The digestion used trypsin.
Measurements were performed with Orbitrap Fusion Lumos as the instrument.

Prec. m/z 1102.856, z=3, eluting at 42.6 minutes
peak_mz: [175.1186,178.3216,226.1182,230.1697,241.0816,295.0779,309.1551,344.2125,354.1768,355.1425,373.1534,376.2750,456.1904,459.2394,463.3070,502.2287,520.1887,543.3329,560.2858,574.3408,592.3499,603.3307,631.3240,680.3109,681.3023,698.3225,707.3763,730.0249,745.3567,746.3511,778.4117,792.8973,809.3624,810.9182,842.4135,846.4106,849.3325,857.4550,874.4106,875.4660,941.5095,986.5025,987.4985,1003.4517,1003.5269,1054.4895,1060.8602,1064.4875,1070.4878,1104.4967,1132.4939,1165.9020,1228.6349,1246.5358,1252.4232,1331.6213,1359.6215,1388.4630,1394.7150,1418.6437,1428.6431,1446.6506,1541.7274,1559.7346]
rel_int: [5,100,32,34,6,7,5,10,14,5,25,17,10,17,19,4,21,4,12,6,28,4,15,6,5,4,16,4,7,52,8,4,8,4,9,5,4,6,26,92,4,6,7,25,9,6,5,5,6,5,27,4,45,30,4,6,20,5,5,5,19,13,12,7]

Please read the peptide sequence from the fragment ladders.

The precursor is at m/z 1102.856, its charge is 3+, and its neutral mass is 3305.546 Da.

y ladder, read from the C-terminal end, beginning with water plus a proton (19.018):
y1 376.2750: +357.2572 = K(+229.16)
y2 463.3070: +87.0320 = S
y3 592.3499: +129.0429 = E
y4 707.3763: +115.0264 = D
y5 778.4117: +71.0354 = A
y6 875.4660: +97.0543 = P
y7 1003.5269: +128.0609 = Q
y9 1228.6349: +225.1080 = a mass that would fit P + Q
Step from the last y ion to MH+: 2077.92 = a stretch of undetermined residues

b ladder (N-terminus first), start = proton (1.007):
b1 344.2125: +343.2052 = N with the terminal +229.16
b2 459.2394: +115.0269 = D
b3 560.2858: +101.0464 = T
b4 631.3240: +71.0382 = A
b5 746.3511: +115.0271 = D
b6 874.4106: +128.0595 = Q
b7 1003.4517: +129.0411 = E
b8 1132.4939: +129.0422 = E
b9 1246.5358: +114.0419 = N
b10 1359.6215: +113.0857 = L/I
b11 1446.6506: +87.0291 = S
b12 1559.7346: +113.0840 = L/I

From b 1559.7346, y 1228.6349 and the neutral mass: 519.19 = a stretch of undetermined residues

Sequence with mass gaps: (tmt)-NDTADQEENLSL[gap 519.19][gap 225.1080]QPADESK(tmt). L = Leu or Ile.

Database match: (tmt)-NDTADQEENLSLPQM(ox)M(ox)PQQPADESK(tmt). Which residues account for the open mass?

PQM(ox)M(ox) weighs 519.182, for the gap of 519.19.
PQ weighs 225.111, for the gap of 225.1080.
Total: 3305.543 Da calculated, 3305.546 Da from the precursor.

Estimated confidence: 99%
Annotated peaks: 875.47 = y(6); 746.35 = b(5); 1228.63 = y(9); 230.17 = whole tag; 226.12 = internal PQ; 1246.54 = b(9); 592.35 = y(3); 1132.49 = b(8); 874.41 = b(6); 373.15 = internal PQM(ox); 1003.45 = b(7); 520.19 = internal PQM(ox)M(ox); 1359.62 = b(10); 463.31 = y(2); 1428.64 = b(11)-18; 459.24 = b(2); 376.28 = y(1); 707.38 = y(4); 631.32 = b(4); 354.18 = internal PQQ; 1446.65 = b(11); 560.29 = b(3); 1541.73 = b(12)-18; 344.21 = b(1); 1003.53 = y(7); 778.41 = y(5); 987.50 = y(7)-17+i; 1559.73 = b(12); 295.08 = internal M(ox)M(ox); 1331.62 = a(10); 986.50 = y(7)-17; 574.34 = y(3)-18; 857.46 = y(6)-18; 846.41 = a(6); 1104.50 = a(8); 603.33 = a(4)